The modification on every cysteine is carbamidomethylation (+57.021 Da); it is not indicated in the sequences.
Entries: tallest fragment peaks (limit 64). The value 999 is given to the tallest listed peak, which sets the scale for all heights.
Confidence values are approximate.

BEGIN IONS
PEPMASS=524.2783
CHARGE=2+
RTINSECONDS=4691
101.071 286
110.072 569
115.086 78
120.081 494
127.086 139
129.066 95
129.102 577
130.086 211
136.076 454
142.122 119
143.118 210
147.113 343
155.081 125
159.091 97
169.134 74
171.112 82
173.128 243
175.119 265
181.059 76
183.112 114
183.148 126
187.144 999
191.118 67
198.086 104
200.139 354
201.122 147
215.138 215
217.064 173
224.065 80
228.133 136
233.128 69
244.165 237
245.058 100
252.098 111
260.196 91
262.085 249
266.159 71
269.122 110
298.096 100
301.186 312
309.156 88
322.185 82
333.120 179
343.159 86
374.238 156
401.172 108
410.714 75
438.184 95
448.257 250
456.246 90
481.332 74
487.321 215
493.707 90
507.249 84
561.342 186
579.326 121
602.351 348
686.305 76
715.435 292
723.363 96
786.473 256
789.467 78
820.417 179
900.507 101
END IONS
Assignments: 129.102 y1-H2O | 130.086 y1-NH3 | 147.113 y1 | 198.086 b2-CH4SO | 244.165 y4^2 | 245.058 b2-NH3 | 260.196 y2 | 262.085 b2 | 269.122 b3-CH4SO | 333.120 b3 | 343.159 int DLN | 374.238 y3 | 456.246 int LDLN | 487.321 y4 | 602.351 y5 | 715.435 y6 | 786.473 y7 | 900.507 y8
Sequence: M(+15.99)NALDLNLK
P(correct): 0.99
Close rivals: none close
Mods: oxidation on M1
Theoretical neutral mass: 1046.5430 Da
Bonds covered: 8 of 8
Source protein: Heme oxygenase 2 (Hmox2, O70252)
Measured neutral mass: 1046.542 Da
Residues whose order the peaks leave open: none

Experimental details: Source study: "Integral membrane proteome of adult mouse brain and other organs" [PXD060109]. The sample was taken from Mus musculus. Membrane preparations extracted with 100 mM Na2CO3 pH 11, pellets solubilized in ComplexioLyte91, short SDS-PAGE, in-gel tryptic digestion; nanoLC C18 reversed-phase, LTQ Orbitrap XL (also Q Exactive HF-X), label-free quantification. Sample details: genotype: wild type; material: kidney; extract: integral membrane fraction (carbonate-extracted); time: adult. Cleaved with trypsin.